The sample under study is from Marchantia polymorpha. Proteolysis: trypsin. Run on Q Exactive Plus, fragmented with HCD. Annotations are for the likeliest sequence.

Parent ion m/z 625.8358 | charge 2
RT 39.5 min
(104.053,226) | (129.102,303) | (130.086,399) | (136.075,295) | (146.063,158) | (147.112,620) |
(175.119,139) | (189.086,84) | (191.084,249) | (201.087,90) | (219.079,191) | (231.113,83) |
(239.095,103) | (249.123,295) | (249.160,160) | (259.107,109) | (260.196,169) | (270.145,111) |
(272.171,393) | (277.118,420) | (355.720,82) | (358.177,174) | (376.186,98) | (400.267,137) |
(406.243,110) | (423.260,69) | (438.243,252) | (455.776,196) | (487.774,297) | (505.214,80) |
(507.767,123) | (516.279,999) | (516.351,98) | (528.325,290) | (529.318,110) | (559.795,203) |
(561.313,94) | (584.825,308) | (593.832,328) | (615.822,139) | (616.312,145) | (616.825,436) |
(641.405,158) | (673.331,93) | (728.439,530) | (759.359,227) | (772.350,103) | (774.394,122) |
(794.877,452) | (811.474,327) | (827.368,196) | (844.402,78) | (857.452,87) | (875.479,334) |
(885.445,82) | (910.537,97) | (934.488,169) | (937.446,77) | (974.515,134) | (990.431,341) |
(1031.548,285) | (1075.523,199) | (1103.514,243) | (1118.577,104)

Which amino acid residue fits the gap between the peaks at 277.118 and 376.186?
That is a gap of 99.068, so it matches valine (V) (residue mass 99.068).

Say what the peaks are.
- 175.119: y(1)
- 272.171: y(2)
- 400.267: y(3)
- 528.325: y(4)
- 641.405: y(5)
- 728.439: y(6)
- 875.479: y(7)
- 438.243: y(7)++
- 487.774: y(8)++
- 561.313: y(9)++
- 277.118: b(2)
- 376.186: b(3)
- 355.720: y(6)-H2O++
- 811.474: y(7)-CH4SO
- 406.243: y(7)-CH4SO++
- 455.776: y(8)-CH4SO++
- 259.107: b(2)-H2O
- 358.177: b(3)-H2O
- 505.214: b(4)-H2O
- 249.123: a(2)
- 593.832: precursor-CH4SO++
- 616.825: precursor-H2O++
- 104.053: immonium M

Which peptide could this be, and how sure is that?
1. EFVM[Oxidation]SIQKPR (confidence 0.90)
Probably co-isolated: MSPPREEYIK, 2+, precursor 625.32. Ions: y(1) 147.112, b(2) 219.079, y(2) 260.196, y(3) 423.260, b(7) 827.368, b(8) 990.431, y(8) 1031.548, b(9) 1103.514, y(9) 1118.577